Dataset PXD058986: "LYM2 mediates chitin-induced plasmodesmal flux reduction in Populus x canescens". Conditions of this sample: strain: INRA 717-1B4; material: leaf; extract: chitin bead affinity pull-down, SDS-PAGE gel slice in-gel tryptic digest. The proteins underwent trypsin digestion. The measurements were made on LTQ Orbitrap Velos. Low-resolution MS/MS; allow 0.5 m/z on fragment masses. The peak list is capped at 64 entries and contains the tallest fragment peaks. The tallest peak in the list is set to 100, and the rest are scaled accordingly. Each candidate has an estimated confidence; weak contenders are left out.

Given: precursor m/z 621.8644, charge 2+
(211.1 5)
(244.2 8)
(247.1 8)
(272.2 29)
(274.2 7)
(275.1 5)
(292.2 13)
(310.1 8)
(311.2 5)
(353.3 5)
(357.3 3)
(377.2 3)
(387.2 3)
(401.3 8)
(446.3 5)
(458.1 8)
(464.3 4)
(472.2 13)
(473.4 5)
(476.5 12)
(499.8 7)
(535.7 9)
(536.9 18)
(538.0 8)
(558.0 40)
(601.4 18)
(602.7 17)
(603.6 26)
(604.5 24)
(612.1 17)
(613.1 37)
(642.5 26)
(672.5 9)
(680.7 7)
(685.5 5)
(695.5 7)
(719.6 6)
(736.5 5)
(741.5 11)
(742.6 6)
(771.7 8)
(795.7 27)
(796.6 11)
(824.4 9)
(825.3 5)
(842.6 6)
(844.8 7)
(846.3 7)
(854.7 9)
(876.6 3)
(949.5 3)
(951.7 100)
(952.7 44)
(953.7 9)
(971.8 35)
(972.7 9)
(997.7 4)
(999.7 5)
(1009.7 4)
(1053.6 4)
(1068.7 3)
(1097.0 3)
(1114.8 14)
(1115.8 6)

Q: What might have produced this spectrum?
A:
  KYPLVAVAEPR: near certain

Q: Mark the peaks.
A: y2 +PR = 272.2 | y3 +E = 401.3 | y6 +AVA = 642.5 | y7 +V = 741.5 | y8 +L = 854.7 | y9 +P = 951.7 | y9++ = 476.5 | y10 +Y = 1114.8 | y10++ = 558.0 | b2 +KY = 292.2 | b5 +PLV = 601.4 | b6 +A = 672.5 | b7 +V = 771.7 | b8 +A = 842.6 | b9 +E = 971.8 | b10 +P = 1068.7 | precursor-H2O++ = 613.1 | y7 isotope = 742.6 | y9 isotope = 952.7 | b9 isotope = 972.7 | y10 isotope = 1115.8

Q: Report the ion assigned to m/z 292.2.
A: What appears at m/z 292.2 is b2, namely the first 2 residues (KY), charge 1+.

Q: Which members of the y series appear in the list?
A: y2, y3, y6, y7, y8, y9 and y10.

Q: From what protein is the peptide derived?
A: Uncharacterized protein (POPTR_003G066400v4, A0ACC0T875, Populus trichocarpa), residues 514 to 524 (other genes whose proteins hold it: 5).

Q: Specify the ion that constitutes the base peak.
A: m/z 951.7, ion y9, the last 9 residues (PLVAVAEPR), charge 1+.